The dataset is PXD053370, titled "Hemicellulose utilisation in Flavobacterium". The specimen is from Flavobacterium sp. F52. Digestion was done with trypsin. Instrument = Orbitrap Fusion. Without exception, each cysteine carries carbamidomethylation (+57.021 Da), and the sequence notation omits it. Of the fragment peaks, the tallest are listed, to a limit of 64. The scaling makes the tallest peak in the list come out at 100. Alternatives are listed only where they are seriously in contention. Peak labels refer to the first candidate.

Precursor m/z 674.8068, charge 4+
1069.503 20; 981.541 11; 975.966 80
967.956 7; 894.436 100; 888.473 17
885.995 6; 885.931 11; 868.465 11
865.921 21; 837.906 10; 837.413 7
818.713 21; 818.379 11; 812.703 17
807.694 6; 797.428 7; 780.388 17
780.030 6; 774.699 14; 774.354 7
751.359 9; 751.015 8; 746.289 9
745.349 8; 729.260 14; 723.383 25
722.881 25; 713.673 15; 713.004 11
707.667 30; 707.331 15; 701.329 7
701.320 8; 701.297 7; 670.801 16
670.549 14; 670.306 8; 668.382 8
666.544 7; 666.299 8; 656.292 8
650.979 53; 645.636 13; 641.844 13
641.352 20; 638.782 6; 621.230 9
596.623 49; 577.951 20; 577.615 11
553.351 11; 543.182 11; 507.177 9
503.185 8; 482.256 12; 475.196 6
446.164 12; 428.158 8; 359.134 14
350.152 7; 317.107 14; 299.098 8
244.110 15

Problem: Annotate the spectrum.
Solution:
553.351  y4
668.382  y5
797.428  y6
868.465  y7
981.541  y8
641.352  y11(2+)
722.881  y12(2+)
482.256  y12(3+)
780.388  y13(2+)
837.413  y14(2+)
865.921  y15(2+)
577.615  y15(3+)
894.436  y16(2+)
596.623  y16(3+)
975.966  y17(2+)
650.979  y17(3+)
713.004  y18(3+)
751.015  y19(3+)
780.030  y20(3+)
818.379  y21(3+)
244.110  b2
359.134  b3
446.164  b4
746.289  b6
885.931  y16-17(2+)
428.158  b4-18
543.182  b5-17
729.260  b6-17
670.306  precursor-18(4+)
670.549  precursor-17(4+)
299.098  internal-DSN-18
317.107  internal-DSN
503.185  internal-WDSN
577.951  y15(3+)+i
670.801  precursor-17(4+)+i
723.383  y12(2+)+i
818.713  y21(3+)+i

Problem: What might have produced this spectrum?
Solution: GWDSNWYGGNDYGDKLAEDHKIR (confident, 99%)

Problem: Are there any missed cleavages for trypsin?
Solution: The chain stayed uncut after K15 and K21, which makes 2.

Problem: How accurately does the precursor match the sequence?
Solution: Taking 674.8086 as the calculated m/z, the error equals -2.6 ppm.